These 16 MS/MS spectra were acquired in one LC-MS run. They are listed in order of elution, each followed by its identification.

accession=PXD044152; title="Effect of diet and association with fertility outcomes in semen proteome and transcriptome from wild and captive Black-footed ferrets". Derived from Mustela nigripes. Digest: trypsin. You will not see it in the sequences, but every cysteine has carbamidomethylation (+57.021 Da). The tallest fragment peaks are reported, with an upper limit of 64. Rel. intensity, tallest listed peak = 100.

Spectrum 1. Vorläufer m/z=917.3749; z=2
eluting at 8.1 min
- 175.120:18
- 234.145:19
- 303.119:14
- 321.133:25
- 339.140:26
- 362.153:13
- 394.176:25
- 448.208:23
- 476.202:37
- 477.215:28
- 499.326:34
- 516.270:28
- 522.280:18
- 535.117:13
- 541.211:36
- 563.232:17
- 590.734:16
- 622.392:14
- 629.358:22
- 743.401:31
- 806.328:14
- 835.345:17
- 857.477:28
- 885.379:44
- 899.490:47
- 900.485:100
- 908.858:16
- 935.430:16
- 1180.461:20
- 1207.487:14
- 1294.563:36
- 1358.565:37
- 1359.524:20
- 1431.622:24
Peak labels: 234.15 -> y2, 394.18 -> y3, 541.21 -> y4, 1358.57 -> y12, 339.14 -> b3, 476.20 -> b4, 563.23 -> b5, 835.35 -> b8, 1180.46 -> b11, 590.73 -> b11^2, 477.22 -> y4-64, 1431.62 -> y13-64, 321.13 -> b3-18, 448.21 -> a4, 885.38 -> prec-64^2, 908.86 -> prec-17^2
Candidate: NSHHSSANACNIM(+15.99)CSK
Reliability: confident
Molecular formula: C69H112N26O27S3; Order not fixed by the main ion series: N1-H3, S6-N8, A9-N11, S15-K16

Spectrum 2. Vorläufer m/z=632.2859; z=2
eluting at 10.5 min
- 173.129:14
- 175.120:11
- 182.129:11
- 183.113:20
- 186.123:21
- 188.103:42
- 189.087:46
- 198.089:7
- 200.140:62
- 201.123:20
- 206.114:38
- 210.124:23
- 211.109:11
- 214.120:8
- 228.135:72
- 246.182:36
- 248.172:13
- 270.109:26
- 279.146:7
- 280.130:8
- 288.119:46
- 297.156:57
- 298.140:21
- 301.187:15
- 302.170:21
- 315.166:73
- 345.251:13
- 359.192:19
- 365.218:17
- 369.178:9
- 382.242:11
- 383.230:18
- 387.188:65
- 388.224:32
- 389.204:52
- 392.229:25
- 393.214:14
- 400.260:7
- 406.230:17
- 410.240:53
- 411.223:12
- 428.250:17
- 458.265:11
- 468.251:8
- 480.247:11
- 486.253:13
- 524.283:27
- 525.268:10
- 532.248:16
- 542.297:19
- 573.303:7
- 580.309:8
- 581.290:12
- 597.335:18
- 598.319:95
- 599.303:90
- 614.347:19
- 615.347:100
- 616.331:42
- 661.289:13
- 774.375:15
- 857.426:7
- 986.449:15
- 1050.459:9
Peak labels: 175.12 -> y1, 532.25 -> y5, 661.29 -> y6, 774.38 -> y7, 1050.46 -> y9, 214.12 -> b2, 186.12 -> a2, 315.17 -> a3
Candidate: NVEM(+15.99)LEGNEGR
Reliability: fairly confident
Molecular formula: C49H82N16O21S; Order not fixed by the main ion series: N1-V2, E3-M4, G7-G10

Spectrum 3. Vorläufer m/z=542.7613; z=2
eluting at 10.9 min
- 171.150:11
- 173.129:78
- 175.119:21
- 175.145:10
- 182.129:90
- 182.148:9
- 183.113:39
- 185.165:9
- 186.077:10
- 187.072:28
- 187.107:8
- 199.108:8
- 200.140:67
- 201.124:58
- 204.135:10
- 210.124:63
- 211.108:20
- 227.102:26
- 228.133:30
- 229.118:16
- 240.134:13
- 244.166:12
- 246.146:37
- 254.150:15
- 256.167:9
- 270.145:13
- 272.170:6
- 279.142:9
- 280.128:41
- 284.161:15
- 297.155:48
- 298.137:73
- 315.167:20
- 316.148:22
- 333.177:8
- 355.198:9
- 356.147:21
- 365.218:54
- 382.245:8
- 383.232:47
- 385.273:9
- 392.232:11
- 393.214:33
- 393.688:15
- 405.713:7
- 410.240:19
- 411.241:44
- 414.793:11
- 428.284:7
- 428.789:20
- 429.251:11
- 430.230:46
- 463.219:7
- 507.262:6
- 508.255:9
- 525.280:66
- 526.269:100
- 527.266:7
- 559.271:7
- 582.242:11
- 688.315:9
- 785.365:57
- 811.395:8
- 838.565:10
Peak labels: 204.14 -> y2, 333.18 -> y3, 430.23 -> y4, 559.27 -> y5, 688.32 -> y6, 785.37 -> y7, 187.07 -> b2, 187.11 -> y2-17, 315.17 -> y3-18, 316.15 -> y3-17
Candidate: EGIPEEPEKG
Reliability: fairly confident
Molecular formula: C46H73N11O19; Order not fixed by the main ion series: E1-G2, K9-G10

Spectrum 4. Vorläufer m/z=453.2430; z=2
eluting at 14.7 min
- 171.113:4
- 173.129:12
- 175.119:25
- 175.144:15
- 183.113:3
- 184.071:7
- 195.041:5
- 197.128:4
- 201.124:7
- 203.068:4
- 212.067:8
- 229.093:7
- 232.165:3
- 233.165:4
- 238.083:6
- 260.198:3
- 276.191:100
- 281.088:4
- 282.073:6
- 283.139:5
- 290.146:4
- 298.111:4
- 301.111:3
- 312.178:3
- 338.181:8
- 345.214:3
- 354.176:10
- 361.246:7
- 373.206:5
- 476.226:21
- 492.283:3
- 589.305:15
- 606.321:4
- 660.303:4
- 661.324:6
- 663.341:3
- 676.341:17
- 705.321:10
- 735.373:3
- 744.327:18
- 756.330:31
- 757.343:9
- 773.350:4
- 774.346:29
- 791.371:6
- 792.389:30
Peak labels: 260.20 -> y2, 361.25 -> y3, 492.28 -> y4, 606.32 -> y5, 735.37 -> y6, 792.39 -> y7, 171.11 -> b2, 589.31 -> y5-17
Candidate: LGENMTLK
Reliability: fairly confident
Molecular formula: C38H68N10O13S; Order not fixed by the main ion series: L7-K8

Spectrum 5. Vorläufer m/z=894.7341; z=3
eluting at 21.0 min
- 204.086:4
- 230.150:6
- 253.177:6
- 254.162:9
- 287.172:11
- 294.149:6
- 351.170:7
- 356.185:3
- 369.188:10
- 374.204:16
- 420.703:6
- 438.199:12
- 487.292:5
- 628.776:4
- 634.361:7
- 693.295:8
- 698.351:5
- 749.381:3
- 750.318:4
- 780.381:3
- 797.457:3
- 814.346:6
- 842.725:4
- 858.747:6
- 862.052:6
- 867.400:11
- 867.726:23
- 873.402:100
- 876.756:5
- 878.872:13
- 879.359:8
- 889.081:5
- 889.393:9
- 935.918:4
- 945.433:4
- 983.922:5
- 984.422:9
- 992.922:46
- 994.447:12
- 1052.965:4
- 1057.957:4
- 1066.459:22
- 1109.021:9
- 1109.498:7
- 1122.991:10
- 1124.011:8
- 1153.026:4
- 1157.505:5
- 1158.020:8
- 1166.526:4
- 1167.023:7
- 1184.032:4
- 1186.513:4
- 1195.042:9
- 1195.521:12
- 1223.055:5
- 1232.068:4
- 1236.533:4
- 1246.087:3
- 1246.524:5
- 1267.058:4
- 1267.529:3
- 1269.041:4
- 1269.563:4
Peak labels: 294.15 -> y2, 351.17 -> y3, 438.20 -> y4, 698.35 -> y6, 1157.51 -> y19^2, 254.16 -> b2, 369.19 -> b3, 356.19 -> b6^2, 420.70 -> b7^2, 628.78 -> b10^2, 693.30 -> b11^2, 750.32 -> b12^2, 814.35 -> b13^2, 878.87 -> b14^2, 992.92 -> b16^2, 1066.46 -> b17^2, 1122.99 -> b18^2, 1166.53 -> b19^2, 1195.04 -> b20^2, 230.15 -> y2-64, 287.17 -> y3-64, 374.20 -> y4-64, 634.36 -> y6-64, 749.38 -> y7-64, 983.92 -> b16-18^2, 984.42 -> b16-17^2, 1057.96 -> b17-17^2, 1158.02 -> b19-17^2, 1186.51 -> b20-17^2, 873.40 -> prec-64^3, 1167.02 -> b19^2 13C
Candidate: RPDRGEEQCQENQELDFISGM(+15.99)K
Reliability: confident
Molecular formula: C108H172N34O42S2; Order not fixed by the main ion series: R1-P2, R4-E6, Q8-Q10, L15-D16, M21-K22

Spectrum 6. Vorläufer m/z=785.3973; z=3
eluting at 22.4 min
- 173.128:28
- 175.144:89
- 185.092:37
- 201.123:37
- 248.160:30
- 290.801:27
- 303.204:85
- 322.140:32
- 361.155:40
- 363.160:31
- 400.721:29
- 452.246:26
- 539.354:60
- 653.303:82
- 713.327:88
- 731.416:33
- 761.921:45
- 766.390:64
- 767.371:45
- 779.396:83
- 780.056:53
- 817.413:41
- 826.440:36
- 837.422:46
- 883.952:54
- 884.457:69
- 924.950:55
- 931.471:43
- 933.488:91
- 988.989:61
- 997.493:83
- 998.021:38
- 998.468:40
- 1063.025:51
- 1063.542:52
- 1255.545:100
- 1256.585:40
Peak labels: 248.16 -> y2, 761.92 -> y13^2, 826.44 -> y14^2, 883.95 -> y15^2, 933.49 -> y16^2, 1063.03 -> y18^2, 361.16 -> b3, 779.40 -> prec-18^3, 884.46 -> y15^2 13C
Candidate: QTMQVDEHARPQTTLEQLTK
Reliability: fairly confident
Molecular formula: C98H164N30O35S; Order not fixed by the main ion series: Q1-T2, H8-L18, T19-K20

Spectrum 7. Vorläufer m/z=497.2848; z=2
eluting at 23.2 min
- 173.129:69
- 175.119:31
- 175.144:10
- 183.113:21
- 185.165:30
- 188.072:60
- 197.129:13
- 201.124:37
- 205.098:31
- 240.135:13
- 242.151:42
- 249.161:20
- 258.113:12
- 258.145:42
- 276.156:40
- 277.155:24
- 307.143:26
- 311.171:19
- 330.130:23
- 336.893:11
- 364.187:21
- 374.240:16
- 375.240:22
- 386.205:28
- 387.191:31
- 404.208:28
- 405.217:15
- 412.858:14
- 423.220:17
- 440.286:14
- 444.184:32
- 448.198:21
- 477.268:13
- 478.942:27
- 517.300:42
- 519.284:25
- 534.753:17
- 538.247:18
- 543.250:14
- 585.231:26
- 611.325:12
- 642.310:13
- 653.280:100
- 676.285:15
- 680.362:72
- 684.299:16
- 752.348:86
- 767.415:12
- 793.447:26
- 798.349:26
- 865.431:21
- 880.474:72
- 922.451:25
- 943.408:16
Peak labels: 276.16 -> y2, 517.30 -> y4, 680.36 -> y5, 793.45 -> y6, 880.47 -> y7, 201.12 -> b2, 477.27 -> b4, 258.15 -> y2-18, 386.21 -> y3-18, 387.19 -> y3-17, 183.11 -> b2-18, 173.13 -> a2, 364.19 -> SLY internal, 405.22 -> YLQ internal
Candidate: ISLYLQEK
Reliability: confident
Molecular formula: C46H76N10O14; Order not fixed by the main ion series: L5-Q6, E7-K8
Probable second peptide in the scan: AGLVDDFEK/2 at m/z 497.25, with 242.15 -> b3, 653.28 -> y5, 752.35 -> y6, 865.43 -> y7, 922.45 -> y8

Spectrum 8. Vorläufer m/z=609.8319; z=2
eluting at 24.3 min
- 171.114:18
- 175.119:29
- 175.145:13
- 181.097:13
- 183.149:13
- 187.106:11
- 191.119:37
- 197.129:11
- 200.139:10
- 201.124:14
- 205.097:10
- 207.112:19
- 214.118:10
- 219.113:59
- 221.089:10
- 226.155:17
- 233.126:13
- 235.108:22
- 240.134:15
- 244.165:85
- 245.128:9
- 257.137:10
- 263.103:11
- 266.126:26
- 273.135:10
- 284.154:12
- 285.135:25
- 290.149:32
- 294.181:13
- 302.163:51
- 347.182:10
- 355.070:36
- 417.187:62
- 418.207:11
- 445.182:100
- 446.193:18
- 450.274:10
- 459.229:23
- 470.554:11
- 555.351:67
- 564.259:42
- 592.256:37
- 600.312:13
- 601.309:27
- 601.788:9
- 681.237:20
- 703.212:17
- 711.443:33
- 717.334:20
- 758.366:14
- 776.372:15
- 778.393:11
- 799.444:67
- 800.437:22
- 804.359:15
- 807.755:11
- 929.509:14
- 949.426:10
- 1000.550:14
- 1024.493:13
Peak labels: 244.17 -> y2, 555.35 -> y5, 711.44 -> y7, 929.51 -> y9, 1000.55 -> y10, 219.11 -> b2, 290.15 -> b3, 226.16 -> y2-18, 600.31 -> b7-64, 191.12 -> a2, 214.12 -> AAA internal
Candidate: FAAAM(+15.99)GVPTIPK
Reliability: fairly confident
Molecular formula: C56H91N13O15S; Order not fixed by the main ion series: F1-A2, A4-M5, G6-V7, P8-I10, P11-K12

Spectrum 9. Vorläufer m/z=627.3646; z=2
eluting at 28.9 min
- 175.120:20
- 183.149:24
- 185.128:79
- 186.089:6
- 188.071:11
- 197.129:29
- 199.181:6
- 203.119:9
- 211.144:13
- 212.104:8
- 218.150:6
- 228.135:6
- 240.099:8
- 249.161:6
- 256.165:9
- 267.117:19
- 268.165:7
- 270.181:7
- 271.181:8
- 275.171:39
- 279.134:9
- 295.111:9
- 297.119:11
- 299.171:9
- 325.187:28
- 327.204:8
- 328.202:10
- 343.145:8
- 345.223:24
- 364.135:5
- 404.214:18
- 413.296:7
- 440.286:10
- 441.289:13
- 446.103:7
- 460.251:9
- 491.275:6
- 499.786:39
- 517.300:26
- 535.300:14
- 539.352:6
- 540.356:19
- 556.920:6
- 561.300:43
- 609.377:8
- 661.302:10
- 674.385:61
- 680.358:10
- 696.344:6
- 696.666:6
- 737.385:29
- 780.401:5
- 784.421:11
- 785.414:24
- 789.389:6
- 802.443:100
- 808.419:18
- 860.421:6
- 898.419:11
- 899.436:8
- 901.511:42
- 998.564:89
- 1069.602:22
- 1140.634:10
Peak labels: 175.12 -> y1, 345.22 -> y3, 460.25 -> y4, 561.30 -> y5, 674.39 -> y6, 802.44 -> y7, 901.51 -> y8, 998.56 -> y9, 499.79 -> y9^2, 1069.60 -> y10, 535.30 -> y10^2, 1140.63 -> y11, 185.13 -> b2, 256.17 -> b3, 328.20 -> y3-17, 785.41 -> y7-17, 491.28 -> y9-17^2, 197.13 -> PV internal, 228.14 -> VQ internal, 268.17 -> APV internal, 325.19 -> PVQ internal
Candidate: LAAPVQITDAVR
Reliability: confident
Molecular formula: C55H96N16O17; Order not fixed by the main ion series: A10-V11

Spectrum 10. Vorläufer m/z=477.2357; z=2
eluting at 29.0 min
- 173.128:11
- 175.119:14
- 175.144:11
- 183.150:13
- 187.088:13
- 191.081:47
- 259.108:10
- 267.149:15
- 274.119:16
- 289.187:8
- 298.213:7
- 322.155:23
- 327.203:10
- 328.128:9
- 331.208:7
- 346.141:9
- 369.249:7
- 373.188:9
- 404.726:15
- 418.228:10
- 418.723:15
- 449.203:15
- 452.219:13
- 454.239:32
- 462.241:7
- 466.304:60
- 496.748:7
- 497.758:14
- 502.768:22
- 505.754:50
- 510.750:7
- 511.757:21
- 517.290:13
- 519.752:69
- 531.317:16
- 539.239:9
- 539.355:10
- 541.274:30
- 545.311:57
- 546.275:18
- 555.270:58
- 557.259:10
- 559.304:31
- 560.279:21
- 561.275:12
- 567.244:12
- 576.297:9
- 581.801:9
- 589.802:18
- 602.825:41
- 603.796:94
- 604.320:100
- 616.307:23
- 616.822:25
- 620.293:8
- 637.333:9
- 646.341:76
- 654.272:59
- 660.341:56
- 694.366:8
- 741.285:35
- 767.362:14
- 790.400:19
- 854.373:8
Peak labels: 175.12 -> y1, 331.21 -> y3, 517.29 -> y4, 604.32 -> y5, 790.40 -> y6, 322.16 -> a2
Candidate: YWSWVGR
Reliability: fairly confident
Molecular formula: C47H60N12O10; Order not fixed by the main ion series: V5-G6

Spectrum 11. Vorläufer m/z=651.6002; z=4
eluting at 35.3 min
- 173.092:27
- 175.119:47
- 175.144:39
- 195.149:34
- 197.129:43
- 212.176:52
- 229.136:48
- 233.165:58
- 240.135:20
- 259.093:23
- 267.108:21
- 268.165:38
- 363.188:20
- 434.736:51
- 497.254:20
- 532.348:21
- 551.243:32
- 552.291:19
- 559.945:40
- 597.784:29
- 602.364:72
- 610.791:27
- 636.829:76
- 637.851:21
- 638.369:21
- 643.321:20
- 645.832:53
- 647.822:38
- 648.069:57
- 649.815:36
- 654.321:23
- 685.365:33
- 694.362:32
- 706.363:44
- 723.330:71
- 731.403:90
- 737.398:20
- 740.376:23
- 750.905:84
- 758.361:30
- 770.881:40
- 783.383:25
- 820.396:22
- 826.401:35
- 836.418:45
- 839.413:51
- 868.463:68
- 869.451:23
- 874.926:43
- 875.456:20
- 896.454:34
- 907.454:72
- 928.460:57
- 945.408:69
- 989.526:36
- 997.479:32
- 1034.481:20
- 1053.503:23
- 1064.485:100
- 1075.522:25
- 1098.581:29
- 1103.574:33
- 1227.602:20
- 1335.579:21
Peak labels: 363.19 -> y3, 551.24 -> y5, 723.33 -> y7, 836.42 -> y8, 907.45 -> y9, 1103.57 -> y11, 552.29 -> y11^2, 173.09 -> b2, 896.45 -> b8, 497.25 -> b9^2, 645.83 -> b12^2, 694.36 -> b13^2, 750.91 -> b14^2, 636.83 -> b12-18^2, 685.37 -> b13-18^2, 268.17 -> PVA internal
Candidate: TASLKEHEPPLSPIPVALATGMSEK
Reliability: fairly confident
Molecular formula: C115H191N29O37S; Order not fixed by the main ion series: T1-A2, S3-E8, P10-S12, P15-V16, A19-T20, G21-M22, S23-K25
Probable second peptide in the scan: KEELEEVAHELAETEHENTVLR/4 at m/z 652.08, with 175.12 -> y1, 602.36 -> y5, 731.40 -> y6, 868.46 -> y7, 928.46 -> b8, 1227.60 -> y10

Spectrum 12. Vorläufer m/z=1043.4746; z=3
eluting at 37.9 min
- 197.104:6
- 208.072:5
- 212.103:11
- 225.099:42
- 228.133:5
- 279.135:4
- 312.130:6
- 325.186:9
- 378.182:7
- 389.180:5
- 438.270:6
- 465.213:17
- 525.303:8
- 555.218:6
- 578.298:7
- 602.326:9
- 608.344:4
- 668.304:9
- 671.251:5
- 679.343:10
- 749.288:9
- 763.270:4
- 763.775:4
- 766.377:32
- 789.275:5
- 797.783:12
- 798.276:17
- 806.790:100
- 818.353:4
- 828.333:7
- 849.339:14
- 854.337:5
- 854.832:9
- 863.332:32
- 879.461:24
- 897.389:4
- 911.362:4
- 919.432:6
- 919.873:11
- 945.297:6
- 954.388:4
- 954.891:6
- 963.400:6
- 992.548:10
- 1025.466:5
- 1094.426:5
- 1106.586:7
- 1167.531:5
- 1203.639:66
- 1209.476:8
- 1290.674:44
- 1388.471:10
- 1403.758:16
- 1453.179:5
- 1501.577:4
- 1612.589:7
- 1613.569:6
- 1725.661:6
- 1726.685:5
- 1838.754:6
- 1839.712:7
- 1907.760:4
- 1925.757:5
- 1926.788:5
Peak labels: 378.18 -> y3, 465.21 -> y4, 578.30 -> y5, 679.34 -> y6, 766.38 -> y7, 879.46 -> y8, 992.55 -> y9, 1106.59 -> y10, 1203.64 -> y11, 602.33 -> y11^2, 1290.67 -> y12, 1403.76 -> y13, 225.10 -> b2, 312.13 -> b3, 555.22 -> b5, 668.30 -> b6, 828.33 -> b7, 1094.43 -> b9, 1209.48 -> b10, 749.29 -> b12^2, 1612.59 -> b13, 806.79 -> b13^2, 1725.66 -> b14, 863.33 -> b14^2, 1838.75 -> b15, 919.87 -> b15^2, 1925.76 -> b16, 963.40 -> b16^2, 797.78 -> b13-18^2, 798.28 -> b13-17^2, 854.34 -> b14-18^2, 854.83 -> b14-17^2, 911.36 -> b15-17^2, 1907.76 -> b16-18, 954.39 -> b16-18^2, 954.89 -> b16-17^2, 197.10 -> a2, 212.10 -> PN internal, 228.13 -> NI internal, 325.19 -> PNL internal, 438.27 -> PNLL internal, 525.30 -> PNLLS internal
Candidate: SHSENICHEDCQDLLSPNLLSTISCAK
Reliability: confident
Molecular formula: C127H206N38O48S3; Order not fixed by the main ion series: S1-H2, E4-N5, H8-E9, C11-Q12, C25-K27

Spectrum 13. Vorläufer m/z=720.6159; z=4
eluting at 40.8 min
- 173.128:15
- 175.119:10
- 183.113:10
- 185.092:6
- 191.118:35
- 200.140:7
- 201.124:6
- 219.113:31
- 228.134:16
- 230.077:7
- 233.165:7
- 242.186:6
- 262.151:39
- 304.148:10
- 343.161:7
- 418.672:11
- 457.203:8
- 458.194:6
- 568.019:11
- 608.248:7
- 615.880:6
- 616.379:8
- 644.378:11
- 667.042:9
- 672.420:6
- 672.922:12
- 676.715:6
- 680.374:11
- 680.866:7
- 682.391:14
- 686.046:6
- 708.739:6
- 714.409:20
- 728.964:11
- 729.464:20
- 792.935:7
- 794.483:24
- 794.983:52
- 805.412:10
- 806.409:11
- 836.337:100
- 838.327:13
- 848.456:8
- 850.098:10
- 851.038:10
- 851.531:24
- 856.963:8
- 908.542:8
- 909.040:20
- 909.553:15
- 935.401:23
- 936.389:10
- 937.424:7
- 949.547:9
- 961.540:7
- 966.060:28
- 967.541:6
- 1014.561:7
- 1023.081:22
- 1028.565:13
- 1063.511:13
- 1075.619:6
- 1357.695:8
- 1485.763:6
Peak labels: 175.12 -> y1, 608.25 -> y5, 836.34 -> y7, 418.67 -> y7^2, 935.40 -> y8, 1063.51 -> y9, 850.10 -> y23^3, 219.11 -> b2, 191.12 -> a2
Candidate: AFIQGLETGRDVVSETLKVPMSEGCR
Reliability: fairly confident
Molecular formula: C122H203N35O41S2; Order not fixed by the main ion series: A1-F2, Q4-L17, P20-M21, S22-C25

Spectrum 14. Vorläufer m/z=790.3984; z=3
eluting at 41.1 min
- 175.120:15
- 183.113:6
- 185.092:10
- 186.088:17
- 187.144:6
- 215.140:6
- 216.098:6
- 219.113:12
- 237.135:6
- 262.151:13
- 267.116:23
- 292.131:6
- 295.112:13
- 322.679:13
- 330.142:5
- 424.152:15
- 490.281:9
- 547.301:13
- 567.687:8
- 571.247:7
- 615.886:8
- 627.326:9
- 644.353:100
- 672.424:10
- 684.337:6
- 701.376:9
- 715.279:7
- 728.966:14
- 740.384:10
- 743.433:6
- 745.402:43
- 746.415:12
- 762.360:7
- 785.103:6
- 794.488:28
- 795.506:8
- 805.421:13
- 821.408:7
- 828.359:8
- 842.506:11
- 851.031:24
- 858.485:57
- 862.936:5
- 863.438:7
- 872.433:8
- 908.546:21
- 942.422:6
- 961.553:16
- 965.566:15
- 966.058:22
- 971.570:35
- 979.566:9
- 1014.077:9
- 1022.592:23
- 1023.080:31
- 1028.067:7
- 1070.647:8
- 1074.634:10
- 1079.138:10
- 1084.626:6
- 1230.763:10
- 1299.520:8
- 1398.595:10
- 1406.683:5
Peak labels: 175.12 -> y1, 490.28 -> y4, 547.30 -> y5, 644.35 -> y6, 322.68 -> y6^2, 745.40 -> y7, 858.49 -> y8, 971.57 -> y9, 1070.65 -> y10, 295.11 -> b2, 424.15 -> b3, 715.28 -> b5, 828.36 -> b6, 1299.52 -> b10, 1398.60 -> b11, 627.33 -> y6-17, 267.12 -> a2, 187.14 -> LT-28 internal, 215.14 -> LT internal, 219.11 -> AF internal, 292.13 -> YQ internal
Candidate: YMEYQLNNENVILTPGPAFR
Reliability: fairly confident
Molecular formula: C107H161N27O32S; Order not fixed by the main ion series: Y1-M2, Y4-Q5, N7-N10, P17-F19

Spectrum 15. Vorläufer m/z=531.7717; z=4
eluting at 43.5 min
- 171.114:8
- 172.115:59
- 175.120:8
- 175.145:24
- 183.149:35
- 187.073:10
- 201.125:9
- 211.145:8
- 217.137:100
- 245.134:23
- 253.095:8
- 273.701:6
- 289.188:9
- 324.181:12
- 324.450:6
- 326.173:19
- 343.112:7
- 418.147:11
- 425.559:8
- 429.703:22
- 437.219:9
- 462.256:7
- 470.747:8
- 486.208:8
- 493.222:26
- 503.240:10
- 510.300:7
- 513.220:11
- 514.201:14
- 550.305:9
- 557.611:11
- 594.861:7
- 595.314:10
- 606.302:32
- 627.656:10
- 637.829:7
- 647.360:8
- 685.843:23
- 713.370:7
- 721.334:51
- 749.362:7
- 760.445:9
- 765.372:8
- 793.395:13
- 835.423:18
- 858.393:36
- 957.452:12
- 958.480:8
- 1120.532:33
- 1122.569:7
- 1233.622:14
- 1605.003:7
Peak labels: 175.12 -> y1, 493.22 -> y4, 606.30 -> y5, 721.33 -> y6, 858.39 -> y7, 429.70 -> y7^2, 957.45 -> y8, 1120.53 -> y9, 1233.62 -> y10, 685.84 -> y11^2, 835.42 -> y14^2, 470.75 -> y16^4, 245.13 -> b2, 324.18 -> b3-18, 217.14 -> a2, 183.15 -> LP-28 internal, 201.13 -> LS internal, 211.15 -> LP internal, 253.10 -> HD internal, 326.17 -> PLD internal, 437.22 -> DLAH internal, 510.30 -> PLDLA internal, 647.36 -> PLDLAH internal
Candidate: MLPLDLAHLYVHDLSACR
Reliability: confident
Molecular formula: C94H150N26O26S2; Order not fixed by the main ion series: M1-L2, P3-L4, D5-A7, S15-C17

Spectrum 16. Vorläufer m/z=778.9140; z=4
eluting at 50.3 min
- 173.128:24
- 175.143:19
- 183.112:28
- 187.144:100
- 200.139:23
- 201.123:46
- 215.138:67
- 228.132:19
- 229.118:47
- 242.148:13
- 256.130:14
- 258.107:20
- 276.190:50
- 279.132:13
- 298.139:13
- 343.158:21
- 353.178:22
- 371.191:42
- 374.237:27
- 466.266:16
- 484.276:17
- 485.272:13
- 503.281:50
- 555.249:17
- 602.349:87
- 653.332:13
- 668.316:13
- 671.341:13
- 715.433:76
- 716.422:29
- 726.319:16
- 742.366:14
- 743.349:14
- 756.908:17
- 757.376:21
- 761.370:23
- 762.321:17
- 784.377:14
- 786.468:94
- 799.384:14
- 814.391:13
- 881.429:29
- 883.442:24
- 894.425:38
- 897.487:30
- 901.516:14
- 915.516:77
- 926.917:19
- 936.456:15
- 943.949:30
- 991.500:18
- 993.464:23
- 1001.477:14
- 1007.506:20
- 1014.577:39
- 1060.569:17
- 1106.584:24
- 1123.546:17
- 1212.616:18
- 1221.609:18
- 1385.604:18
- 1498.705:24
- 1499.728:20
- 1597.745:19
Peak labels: 374.24 -> y3, 503.28 -> y4, 602.35 -> y5, 715.43 -> y6, 786.47 -> y7, 915.52 -> y8, 1014.58 -> y9, 1060.57 -> y20^2, 215.14 -> b2, 993.46 -> b10, 943.95 -> b19^2, 485.27 -> y4-18, 756.91 -> y14-17^2, 371.19 -> b4-18, 484.28 -> b5-18, 187.14 -> a2, 173.13 -> LS-28 internal, 183.11 -> LS-18 internal, 200.14 -> NL-28 internal, 201.12 -> LS internal, 228.13 -> NL internal, 229.12 -> DL internal, 256.13 -> PAS internal, 343.16 -> VEN internal
Candidate: TLSSISTSTDPASVVHSTDLVVEAIVENLK
Reliability: fairly confident
Molecular formula: C134H226N34O50; Order not fixed by the main ion series: T1-L2, S3-D10, P11-D19, L20-V21, N28-K30